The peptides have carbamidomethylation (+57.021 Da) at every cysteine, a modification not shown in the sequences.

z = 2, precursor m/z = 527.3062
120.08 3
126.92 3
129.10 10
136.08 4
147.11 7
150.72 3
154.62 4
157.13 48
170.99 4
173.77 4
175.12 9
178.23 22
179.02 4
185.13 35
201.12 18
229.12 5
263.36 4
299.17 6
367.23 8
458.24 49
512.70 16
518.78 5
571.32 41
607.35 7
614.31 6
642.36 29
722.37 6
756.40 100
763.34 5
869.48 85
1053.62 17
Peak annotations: 157.13 (a2); 175.12 (y1); 185.13 (b2); 299.17 (internal INA); 458.24 (y4); 571.32 (y5); 642.36 (y6); 756.40 (y7); 869.48 (y8)
Peptide: AIINALGPER
Probability: 99%
Runners-up: nothing close
Elemental formula: C46H80N14O14; Calculated mass: 1052.5978 Da; Order not shown by the fragments: A1-I2, G7-E9

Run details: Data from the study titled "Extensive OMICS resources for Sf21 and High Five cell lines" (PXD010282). Species in the dataset: Spodoptera frugiperda and Trichoplusia ni. Experimental condition: strain: High Five; material: cells; extract: tryptic peptides, high pH reversed-phase prefractionated; method: MaxQuant Andromeda peak list, HCD FTMS. Proteins were proteolysed with trypsin. The software merged each recognised isotope cluster into one peak at charge 1.